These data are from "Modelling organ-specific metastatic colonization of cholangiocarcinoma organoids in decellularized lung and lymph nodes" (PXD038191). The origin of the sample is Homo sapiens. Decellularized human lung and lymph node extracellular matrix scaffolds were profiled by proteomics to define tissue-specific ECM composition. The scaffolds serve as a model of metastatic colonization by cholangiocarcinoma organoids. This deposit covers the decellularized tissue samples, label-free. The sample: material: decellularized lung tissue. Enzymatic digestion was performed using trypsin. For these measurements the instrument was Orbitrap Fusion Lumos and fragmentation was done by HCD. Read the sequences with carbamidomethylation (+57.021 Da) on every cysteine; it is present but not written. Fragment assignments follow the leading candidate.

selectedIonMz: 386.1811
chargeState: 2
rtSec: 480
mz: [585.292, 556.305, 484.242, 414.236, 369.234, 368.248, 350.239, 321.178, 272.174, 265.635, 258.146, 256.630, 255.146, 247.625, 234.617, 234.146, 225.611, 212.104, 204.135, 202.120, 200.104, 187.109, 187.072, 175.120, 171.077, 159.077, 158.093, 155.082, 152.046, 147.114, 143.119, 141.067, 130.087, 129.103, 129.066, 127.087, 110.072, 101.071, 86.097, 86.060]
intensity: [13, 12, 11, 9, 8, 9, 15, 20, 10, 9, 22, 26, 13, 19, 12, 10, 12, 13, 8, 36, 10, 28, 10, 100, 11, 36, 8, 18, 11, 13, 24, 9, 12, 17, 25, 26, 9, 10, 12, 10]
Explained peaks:
y1-18	129.103
y1-17	130.087
y1	147.114
a2	159.077
b2	187.072
y2	234.146
y3	321.178
y4	484.242
y5	585.292
Best match: DATYSSK (confidence 98%)
Modified residues: none; Share of listed intensity explained: 21%; Bond coverage: 5 of 6; Taxon: Homo sapiens; Order taken from the database: D1-A2